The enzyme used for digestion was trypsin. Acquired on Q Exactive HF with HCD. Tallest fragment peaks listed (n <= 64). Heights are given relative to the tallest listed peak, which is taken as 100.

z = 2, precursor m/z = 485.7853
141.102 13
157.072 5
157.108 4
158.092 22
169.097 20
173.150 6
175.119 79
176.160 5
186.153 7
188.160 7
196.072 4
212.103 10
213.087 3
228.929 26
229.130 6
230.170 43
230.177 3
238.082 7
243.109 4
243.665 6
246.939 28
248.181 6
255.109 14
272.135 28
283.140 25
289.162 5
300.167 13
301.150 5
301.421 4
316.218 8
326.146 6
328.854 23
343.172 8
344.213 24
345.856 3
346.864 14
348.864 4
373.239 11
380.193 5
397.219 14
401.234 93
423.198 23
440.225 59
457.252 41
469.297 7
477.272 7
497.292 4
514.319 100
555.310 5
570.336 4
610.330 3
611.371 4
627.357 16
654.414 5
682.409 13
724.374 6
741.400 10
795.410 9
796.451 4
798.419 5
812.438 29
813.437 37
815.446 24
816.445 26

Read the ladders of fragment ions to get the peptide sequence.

The precursor ion at m/z 485.7853 carries charge 2+, so its neutral mass is 969.556 Da.

y series (read from the C-terminus; start 19.018, water plus a proton):
y1 175.119: +156.101 = R
y2 289.162: +114.043 = N
y4 457.252: +168.090 = maybe A + P; order not shown
y5 570.336: +113.084 = L/I
y6 627.357: +57.021 = G
Step from the final y ion to the whole peptide (MH+): 343.21 = N with the terminal +229.16

b series, N-terminal end first, starting from the mass of a proton (1.007):
b1 344.213: +343.206 = N with the terminal +229.16
b2 401.234: +57.021 = G
b3 514.319: +113.085 = L/I
b4 611.371: +97.052 = P
b5 682.409: +71.038 = A
b6 796.451: +114.042 = N
Delta mass, final b ion to full peptide (MH+ minus water): 156.10 = R

Peptide: [TMT6plex]-NGIPANR | calculated mass: 969.556 Da. The masses do not tell L from I, so that choice is not read from the ladders.

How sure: 0.99
Annotated peaks:
- y1+, 175.119
- y2+, 289.162
- y4+, 457.252
- y4++, 229.130
- y5+, 570.336
- y6+, 627.357
- b1+, 344.213
- b2+, 401.234
- b3+, 514.319
- b4+, 611.371
- b5+, 682.409
- b6+, 796.451
- y1-H2O+, 157.108
- y1-NH3+, 158.092
- y2-NH3+, 272.135
- y3-NH3+, 343.172
- y4-NH3+, 440.225
- y6-NH3+, 610.330
- b3-NH3+, 497.292
- a1+, 316.218
- a2+, 373.239
- a5+, 654.414
- parent-NH3++, 477.272
- internal-PA-CO, 141.102
- internal-PA, 169.097
- internal-PAN, 283.140
- intact tag, 230.170